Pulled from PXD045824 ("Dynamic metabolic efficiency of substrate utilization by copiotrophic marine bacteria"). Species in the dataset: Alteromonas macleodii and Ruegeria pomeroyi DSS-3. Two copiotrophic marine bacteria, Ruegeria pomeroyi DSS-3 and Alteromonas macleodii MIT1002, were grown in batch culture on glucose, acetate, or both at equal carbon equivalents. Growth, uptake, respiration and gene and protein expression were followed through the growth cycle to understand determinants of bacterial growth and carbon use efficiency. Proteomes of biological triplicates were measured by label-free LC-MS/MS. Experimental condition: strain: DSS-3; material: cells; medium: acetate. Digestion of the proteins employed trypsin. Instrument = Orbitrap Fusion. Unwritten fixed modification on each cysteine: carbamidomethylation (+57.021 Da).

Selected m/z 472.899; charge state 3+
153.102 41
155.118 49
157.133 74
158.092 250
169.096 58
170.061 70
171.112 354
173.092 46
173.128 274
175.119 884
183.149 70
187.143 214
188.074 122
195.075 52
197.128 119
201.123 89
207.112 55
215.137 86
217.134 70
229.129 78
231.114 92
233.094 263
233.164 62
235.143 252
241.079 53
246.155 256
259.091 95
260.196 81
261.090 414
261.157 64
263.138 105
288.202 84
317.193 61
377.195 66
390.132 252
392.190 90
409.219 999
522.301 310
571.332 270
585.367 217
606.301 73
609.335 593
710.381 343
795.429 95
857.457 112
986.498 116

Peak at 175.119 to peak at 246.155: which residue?
A difference of 71.036 is observed; it matches alanine (A), residue mass 71.037.

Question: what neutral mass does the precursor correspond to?
The calculation (m/z − 1.00728) × 3 returns 1415.675 Da.

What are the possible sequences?
* AVMEEFTSLYAR: 99%

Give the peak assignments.
y3 409.219
y1 175.119
y5 609.335
internal-ME 261.090
b2 171.112
y6 710.381
y4 522.301
internal-SL-CO 173.128
internal-ME-CO 233.094
y2 246.155
internal-MEE 390.132
y1-NH3 158.092
y8 986.498
y7 857.457
internal-EE 259.091
internal-VM 231.114
y3-NH3 392.190
internal-SL 201.123
y2-NH3 229.129
b2-H2O 153.102

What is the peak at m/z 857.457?
For m/z 857.457, the assignment is y7: the last 7 residues (FTSLYAR), charge 1+.